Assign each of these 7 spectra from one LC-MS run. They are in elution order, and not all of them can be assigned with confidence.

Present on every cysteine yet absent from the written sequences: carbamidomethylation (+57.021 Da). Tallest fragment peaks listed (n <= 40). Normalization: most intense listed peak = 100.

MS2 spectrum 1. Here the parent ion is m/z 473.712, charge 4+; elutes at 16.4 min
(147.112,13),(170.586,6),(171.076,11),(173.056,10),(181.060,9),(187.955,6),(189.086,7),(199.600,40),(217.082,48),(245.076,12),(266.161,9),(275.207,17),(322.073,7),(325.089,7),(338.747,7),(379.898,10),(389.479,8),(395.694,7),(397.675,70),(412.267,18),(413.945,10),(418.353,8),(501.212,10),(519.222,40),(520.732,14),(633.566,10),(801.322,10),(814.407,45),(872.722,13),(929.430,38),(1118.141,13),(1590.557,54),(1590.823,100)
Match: CKTEVTDEDGSEEHKK
Estimated probability: 90%
Mods: only the fixed ones; Species: Schistosoma mansoni; Neutral mass: 1890.819 Da; Order not fixed by the main ion series: C1-E4, V5-E8, G10-E13
Fragment ions: y1 at 147.112; y2 at 275.207; y3 at 412.267; b4-H2O at 501.212; b4 at 519.222; y9-H2O^2 at 520.732; y7 at 814.407; y8 at 929.430

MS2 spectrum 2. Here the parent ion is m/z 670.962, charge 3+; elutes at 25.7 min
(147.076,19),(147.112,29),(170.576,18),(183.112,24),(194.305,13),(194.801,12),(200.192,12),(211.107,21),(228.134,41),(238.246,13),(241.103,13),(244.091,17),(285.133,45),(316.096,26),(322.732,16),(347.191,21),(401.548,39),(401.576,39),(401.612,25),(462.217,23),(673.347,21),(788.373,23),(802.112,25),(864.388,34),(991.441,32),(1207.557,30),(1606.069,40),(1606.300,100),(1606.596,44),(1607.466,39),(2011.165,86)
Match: INEGM(+15.99)DQINQDM(+15.99)KDAEK
Estimated probability: 90%
Mods: oxidation on M5 and oxidation on M12; Neutral mass: 2009.864 Da; Order not fixed by the main ion series: I1-N2, E3-Q7, I8-K13, A15-E16
Fragment ions: y1 at 147.112; b2-NH3 at 211.107; b2 at 228.134; y3 at 347.191; y4 at 462.217; y6-CH4SO at 673.347; y7-CH4SO at 788.373; y10 at 1207.557

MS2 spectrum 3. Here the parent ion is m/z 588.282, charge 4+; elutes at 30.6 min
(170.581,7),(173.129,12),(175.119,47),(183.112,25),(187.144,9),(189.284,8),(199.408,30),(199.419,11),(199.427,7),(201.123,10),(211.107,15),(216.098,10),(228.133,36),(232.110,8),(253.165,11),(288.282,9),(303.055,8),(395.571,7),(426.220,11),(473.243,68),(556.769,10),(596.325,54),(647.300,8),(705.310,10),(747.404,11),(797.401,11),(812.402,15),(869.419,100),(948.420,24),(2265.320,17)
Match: LNTSGTNQIQADTHGTDGLHNR
Estimated probability: 90%
Mods: none; Neutral mass: 2349.099 Da; Order not fixed by the main ion series: L1-N2, T3-Q10, A11-H14, T16-D17, G18-L19, H20-N21
Fragment ions: y1 at 175.119; b2-NH3 at 211.107; int NT at 216.098; b2 at 228.133; y3 at 426.220; y5 at 596.325; y12^2 at 647.300; y7 at 812.402; y8 at 869.419

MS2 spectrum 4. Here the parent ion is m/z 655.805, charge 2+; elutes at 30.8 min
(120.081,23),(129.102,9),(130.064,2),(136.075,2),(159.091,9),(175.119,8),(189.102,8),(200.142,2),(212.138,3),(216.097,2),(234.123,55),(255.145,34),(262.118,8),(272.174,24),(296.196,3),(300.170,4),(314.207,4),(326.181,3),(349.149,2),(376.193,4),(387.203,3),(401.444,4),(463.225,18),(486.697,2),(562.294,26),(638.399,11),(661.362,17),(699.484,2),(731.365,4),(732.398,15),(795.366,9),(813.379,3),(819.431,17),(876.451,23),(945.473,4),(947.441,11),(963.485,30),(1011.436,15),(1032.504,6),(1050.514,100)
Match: WLSESM(+15.99)GASQAK
Estimated probability: 90%
Mods: oxidation on M6; Neutral mass: 1309.595 Da; Order not fixed by the main ion series: W1-L2, S5-K12
Fragment ions: y1-H2O at 129.102; immonium W at 159.091; a2 at 272.174; b2 at 300.170; b3 at 387.203; y8-CH4SO at 731.365; y8 at 795.366; y10-CH4SO at 947.441; y10 at 1011.436

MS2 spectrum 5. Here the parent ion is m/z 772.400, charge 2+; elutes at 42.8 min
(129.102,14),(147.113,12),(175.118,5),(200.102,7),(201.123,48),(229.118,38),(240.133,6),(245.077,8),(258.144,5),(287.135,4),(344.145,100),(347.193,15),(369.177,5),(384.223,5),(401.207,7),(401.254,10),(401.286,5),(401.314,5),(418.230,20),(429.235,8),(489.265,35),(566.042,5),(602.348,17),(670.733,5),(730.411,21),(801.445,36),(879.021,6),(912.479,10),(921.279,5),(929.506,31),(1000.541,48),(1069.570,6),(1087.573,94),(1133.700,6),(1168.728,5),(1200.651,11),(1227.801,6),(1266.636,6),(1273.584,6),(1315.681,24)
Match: VEDISAQAQIAAAEK
Estimated probability: 99%
Mods: none; Species: Schistosoma mansoni; Neutral mass: 1542.785 Da; Order not fixed by the main ion series: V1-E2, A13-E14
Fragment ions: y1-H2O at 129.102; y1 at 147.113; int AQ at 200.102; a2 at 201.123; b2 at 229.118; int ED at 245.077; y2-H2O at 258.144; int SAQ at 287.135; b3 at 344.145; y3 at 347.193; int AQIA at 384.223; y4-NH3 at 401.207; y4 at 418.230; y5 at 489.265; y6 at 602.348; y7 at 730.411; y8 at 801.445; y9-NH3 at 912.479; y9 at 929.506; y10 at 1000.541; y11-H2O at 1069.570; y11 at 1087.573; y12 at 1200.651; y13 at 1315.681

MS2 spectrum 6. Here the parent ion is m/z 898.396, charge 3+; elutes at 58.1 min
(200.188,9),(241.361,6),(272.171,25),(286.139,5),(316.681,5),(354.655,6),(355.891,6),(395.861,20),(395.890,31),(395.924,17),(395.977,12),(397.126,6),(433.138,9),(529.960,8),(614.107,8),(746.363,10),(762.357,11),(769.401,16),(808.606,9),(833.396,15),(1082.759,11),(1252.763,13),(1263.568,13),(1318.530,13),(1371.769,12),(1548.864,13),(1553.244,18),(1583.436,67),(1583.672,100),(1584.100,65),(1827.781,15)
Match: SM(+15.99)SESMLIDGYALNCTAASQQM(+15.99)PR
Estimated probability: 45%
Competing matches: SMSESM(+15.99)LIDGYALNCTAASQQM(+15.99)PR, probability 5%; SM(+15.99)SESM(+15.99)LIDGYALNCTAASQQMPR, probability 5%
Positional isomers that this scan does not fully resolve.
Neutral mass: 2692.166 Da
Fragment ions (first sequence): y2 at 272.171; b4-H2O at 433.138; y6 at 762.357; y7 at 833.396

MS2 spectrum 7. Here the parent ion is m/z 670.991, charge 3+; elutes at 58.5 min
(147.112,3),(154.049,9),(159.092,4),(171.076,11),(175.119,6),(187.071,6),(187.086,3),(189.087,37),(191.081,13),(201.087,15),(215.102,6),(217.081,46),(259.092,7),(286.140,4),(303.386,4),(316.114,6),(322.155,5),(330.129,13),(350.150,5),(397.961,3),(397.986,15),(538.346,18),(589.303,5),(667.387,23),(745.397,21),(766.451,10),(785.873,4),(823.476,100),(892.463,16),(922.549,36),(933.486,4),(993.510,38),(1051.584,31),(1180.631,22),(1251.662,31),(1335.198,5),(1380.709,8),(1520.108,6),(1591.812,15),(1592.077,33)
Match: SEVDAEEAEEVGVEHLLR
Estimated probability: 99%
Mods: none; Neutral mass: 2009.951 Da; Order not fixed by the main ion series: S1-E2, V3-E6, H15-L17
Fragment ions: y1 at 175.119; int DA at 187.071; a2 at 189.087; int AE at 201.087; int VD at 215.102; b2 at 217.081; int EE at 259.092; int VDA at 286.140; int DAE at 316.114; int AEE at 330.129; y4 at 538.346; y5 at 667.387; y6 at 766.451; y7 at 823.476; y8 at 922.549; y9 at 1051.584; y10 at 1180.631; y11 at 1251.662; y12 at 1380.709

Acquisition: The sample was sourced from Schistosoma mansoni. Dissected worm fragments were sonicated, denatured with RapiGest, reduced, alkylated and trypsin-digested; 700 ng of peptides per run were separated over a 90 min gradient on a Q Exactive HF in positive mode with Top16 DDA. Recorded for this sample: material: esophageal fragment of adult worm; time: adult, 45 days after mouse infection. Proteins were subjected to digestion with trypsin. Tandem mass spectra were obtained on Q Exactive HF.